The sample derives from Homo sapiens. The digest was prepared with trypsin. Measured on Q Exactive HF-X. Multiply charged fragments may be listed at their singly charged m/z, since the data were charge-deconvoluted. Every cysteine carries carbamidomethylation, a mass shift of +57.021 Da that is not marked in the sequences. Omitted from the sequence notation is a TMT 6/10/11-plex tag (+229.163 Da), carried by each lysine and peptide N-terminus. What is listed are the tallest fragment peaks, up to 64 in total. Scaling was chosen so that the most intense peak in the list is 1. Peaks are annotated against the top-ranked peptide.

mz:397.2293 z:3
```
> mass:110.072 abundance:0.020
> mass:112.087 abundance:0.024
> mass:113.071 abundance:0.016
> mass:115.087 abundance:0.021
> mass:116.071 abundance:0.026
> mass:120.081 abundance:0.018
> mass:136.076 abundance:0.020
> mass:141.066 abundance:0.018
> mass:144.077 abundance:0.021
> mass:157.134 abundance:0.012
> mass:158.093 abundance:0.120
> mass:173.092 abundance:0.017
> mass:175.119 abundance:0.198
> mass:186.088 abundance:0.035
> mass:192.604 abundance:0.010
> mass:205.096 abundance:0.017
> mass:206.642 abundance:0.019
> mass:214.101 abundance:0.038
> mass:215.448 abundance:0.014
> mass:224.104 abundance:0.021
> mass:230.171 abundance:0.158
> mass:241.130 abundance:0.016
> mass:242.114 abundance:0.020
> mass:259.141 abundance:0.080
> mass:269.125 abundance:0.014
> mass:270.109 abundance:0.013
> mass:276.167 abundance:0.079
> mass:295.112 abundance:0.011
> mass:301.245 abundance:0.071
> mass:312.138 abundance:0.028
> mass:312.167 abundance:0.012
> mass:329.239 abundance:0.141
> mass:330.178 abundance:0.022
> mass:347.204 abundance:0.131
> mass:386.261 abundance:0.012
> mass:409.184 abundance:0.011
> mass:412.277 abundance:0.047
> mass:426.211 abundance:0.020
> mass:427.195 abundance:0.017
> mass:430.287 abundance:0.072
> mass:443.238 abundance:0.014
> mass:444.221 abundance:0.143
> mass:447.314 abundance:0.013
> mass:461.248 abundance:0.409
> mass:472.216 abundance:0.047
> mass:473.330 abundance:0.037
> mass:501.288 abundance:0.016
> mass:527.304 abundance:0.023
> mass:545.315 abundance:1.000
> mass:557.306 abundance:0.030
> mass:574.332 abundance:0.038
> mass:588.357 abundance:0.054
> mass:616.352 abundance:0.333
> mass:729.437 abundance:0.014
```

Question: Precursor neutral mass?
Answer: 1188.666 Da = 3 × (m/z − 1.00728).

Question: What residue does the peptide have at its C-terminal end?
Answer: R, arginine.

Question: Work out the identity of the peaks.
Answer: 175.12 = y1 +R; 276.17 = y2 +T; 347.20 = y3 +A; 461.25 = y4 +N; 574.33 = y5 +L; 329.24 = b1 +V; 430.29 = b2 +T; 545.32 = b3 +D; 616.35 = b4 +A; 729.44 = b5 +L; 158.09 = y1-NH3; 259.14 = y2-NH3; 330.18 = y3-NH3; 443.24 = y4-H2O; 444.22 = y4-NH3; 557.31 = y5-NH3; 412.28 = b2-H2O; 527.30 = b3-H2O; 301.25 = a1; 588.36 = a4; 173.09 = int AT; 186.09 = int NA; 112.09 = Imm-R-NH3; 230.17 = whole tag

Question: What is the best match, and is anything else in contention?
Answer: VTDALNATR
P(correct): 99%

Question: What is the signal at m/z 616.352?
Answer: m/z 616.352 represents b4, namely the first 4 residues (VTDA), charge 1+.

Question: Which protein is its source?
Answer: 60 kDa heat shock protein, mitochondrial (HSPD1, P10809), residues 421 to 429.